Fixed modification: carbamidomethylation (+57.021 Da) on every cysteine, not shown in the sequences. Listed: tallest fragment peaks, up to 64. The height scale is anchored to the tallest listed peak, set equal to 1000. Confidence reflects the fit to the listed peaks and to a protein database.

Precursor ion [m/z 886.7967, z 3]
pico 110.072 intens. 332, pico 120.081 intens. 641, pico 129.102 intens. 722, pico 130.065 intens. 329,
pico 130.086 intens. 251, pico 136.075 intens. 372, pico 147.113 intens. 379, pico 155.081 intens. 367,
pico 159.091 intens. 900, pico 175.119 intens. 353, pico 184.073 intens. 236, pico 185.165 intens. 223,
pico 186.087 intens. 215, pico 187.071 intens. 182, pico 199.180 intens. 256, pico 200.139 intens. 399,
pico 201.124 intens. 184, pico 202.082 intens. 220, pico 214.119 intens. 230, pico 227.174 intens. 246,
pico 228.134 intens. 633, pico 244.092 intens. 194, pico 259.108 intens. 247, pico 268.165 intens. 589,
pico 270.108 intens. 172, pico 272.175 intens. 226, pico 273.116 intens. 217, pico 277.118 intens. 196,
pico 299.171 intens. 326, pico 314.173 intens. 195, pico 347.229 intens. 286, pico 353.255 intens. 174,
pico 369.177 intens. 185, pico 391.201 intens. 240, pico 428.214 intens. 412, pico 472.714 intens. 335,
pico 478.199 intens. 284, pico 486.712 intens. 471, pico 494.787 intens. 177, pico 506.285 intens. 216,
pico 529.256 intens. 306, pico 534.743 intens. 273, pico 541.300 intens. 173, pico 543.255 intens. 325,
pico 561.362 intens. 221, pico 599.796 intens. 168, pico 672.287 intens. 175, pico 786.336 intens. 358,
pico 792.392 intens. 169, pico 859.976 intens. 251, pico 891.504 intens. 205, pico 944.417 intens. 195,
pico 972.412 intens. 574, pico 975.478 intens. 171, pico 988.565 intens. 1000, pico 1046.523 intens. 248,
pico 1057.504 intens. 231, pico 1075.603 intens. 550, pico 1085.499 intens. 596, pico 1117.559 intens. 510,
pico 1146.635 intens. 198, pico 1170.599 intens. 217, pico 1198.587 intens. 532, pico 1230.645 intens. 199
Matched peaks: 147.11 -> y1 +K | 347.23 -> y3 +SL | 561.36 -> y5 +TL | 891.50 -> y8 +TTQ | 988.57 -> y9 +P | 494.79 -> y9²⁺ | 1075.60 -> y10 +S | 1146.64 -> y11 +A | 543.26 -> b5 | 672.29 -> b6 +E | 786.34 -> b7 +N | 972.41 -> b8 +W | 486.71 -> b8²⁺ | 1085.50 -> b9 +L | 1198.59 -> b10 +L | 599.80 -> b10²⁺ | 792.39 -> b14²⁺ | 129.10 -> y1-H2O | 130.09 -> y1-NH3 | 272.18 -> y5-H2O²⁺ | 478.20 -> b8-NH3²⁺ | 534.74 -> b9-NH3²⁺ | 944.42 -> a8 | 1057.50 -> a9 | 184.07 -> internal SN-H2O | 186.09 -> internal NA | 199.18 -> internal LL-CO | 201.12 -> internal LS | 202.08 -> internal SN | 227.17 -> internal LL | 244.09 -> internal EN | 428.21 -> internal PTTQ | 159.09 -> Imm-W
First choice: SDRSPENWLLLSNASPTTQTLSLK 99%
Formula: C115H188N32O40; Theoretical neutral mass: 2657.3661 Da; Error: +0.8 ppm; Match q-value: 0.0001; Protein's organism: Neurospora crassa

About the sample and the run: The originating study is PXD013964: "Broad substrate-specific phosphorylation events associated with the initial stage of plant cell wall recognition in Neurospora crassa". The sample under study is from Neurospora crassa. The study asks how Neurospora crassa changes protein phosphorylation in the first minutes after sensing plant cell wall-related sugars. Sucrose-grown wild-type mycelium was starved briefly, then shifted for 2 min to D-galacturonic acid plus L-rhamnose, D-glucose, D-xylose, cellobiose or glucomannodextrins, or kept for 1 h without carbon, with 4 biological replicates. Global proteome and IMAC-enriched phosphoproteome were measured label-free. Sample conditions: strain: FGSC 2489; genotype: wild type; medium: Vogel's salts, pre-grown on 2% sucrose; treatment: glucomannodextrins; dose: 2 mM; time: 2 minute. Protein digestion was performed with trypsin. Mass spectrometer used: Q Exactive.